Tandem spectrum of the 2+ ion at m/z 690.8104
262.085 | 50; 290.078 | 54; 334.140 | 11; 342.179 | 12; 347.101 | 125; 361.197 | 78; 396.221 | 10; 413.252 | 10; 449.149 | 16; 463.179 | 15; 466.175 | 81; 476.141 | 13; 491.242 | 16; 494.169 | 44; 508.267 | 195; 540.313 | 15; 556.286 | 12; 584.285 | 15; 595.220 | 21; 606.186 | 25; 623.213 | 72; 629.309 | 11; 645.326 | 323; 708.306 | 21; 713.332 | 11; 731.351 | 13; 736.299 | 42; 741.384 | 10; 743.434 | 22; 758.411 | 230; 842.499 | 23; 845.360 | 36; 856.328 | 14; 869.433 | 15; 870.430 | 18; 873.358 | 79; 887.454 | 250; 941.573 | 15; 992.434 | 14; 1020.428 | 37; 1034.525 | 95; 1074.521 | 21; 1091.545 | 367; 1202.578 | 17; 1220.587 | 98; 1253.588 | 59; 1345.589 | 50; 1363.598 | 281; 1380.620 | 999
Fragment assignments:
mz,ion
1380.620,p
1091.545,y8
645.326,y4
887.454,y6
758.411,y5
508.267,y3
347.101,b3
1220.587,y9
1034.525,y7
466.175,a4
873.358,b7
361.197,y2
623.213,b5
290.078,b2
262.085,a2
494.169,b4
736.299,b6
1020.428,b8
845.360,a7
1074.521,y8-NH3
595.220,a5
708.306,a6
870.430,y6-NH3
1202.578,y9-H2O
491.242,y3-NH3
463.179,int. EGFE
992.434,a8
334.140,int. EGF
741.384,y5-NH3
Call: C(cam)EGFELHFWR
Confidence in the match: near certain
Molecular formula: C64H85N17O16S | Share of listed intensity explained: 84% | Backbone bonds with an ion: 8 of 9 | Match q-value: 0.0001 | Source protein: Testin (TES, Q9UGI8) | Protein positions: 29-38 | Protein's organism: Homo sapiens | Residues the ladder does not order: W9-R10

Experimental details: Species sampled: Homo sapiens. Digestion was done with trypsin. For these measurements the instrument was timsTOF Pro. Processing: isotope clusters collapsed and converted to charge 1; other peaks left as measured.